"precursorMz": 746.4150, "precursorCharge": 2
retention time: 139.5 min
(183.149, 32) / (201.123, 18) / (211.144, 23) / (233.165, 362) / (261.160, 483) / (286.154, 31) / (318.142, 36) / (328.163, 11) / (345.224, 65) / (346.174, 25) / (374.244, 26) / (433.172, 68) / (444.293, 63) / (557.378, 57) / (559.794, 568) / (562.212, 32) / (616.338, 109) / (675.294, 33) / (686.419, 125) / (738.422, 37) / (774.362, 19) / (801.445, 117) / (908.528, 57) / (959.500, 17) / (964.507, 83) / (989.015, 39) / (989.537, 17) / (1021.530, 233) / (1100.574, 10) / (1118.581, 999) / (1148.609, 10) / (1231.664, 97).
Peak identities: {"y3 +GLR": 345.224, "y4 +V": 444.293, "y5 +I": 557.378, "y6 +E": 686.419, "y7 +D": 801.445, "y8 +Y": 964.507, "y9 +G": 1021.530, "y10 +P": 1118.581, "y10++": 559.794, "y11 +L": 1231.664, "y11++": 616.338, "b2 +IF": 261.160, "b3 +L": 374.244, "y10-H2O": 1100.574, "a2": 233.165, "int. LP-CO": 183.149, "int. LP": 211.144, "int. PGY": 318.142, "int. PGYD": 433.172, "int. PGYDE": 562.212, "int. PGYDEI": 675.294}
Candidate: IFLPGYDEIVGLR [0.99]
Molecular formula: C71H110N16O19; Calculated monoisotopic mass: 1490.8133 Da; Organism: Homo sapiens; Neutral mass: 1490.815 Da

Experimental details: The sample derives from Homo sapiens. Recorded for this sample: run type: fraction series; material: cell lysate tryptic digest; method: 2D SCX-RP UHPLC-MS/MS, long gradients; fraction: SCX 50 mM salt step. Fragmentation: HCD.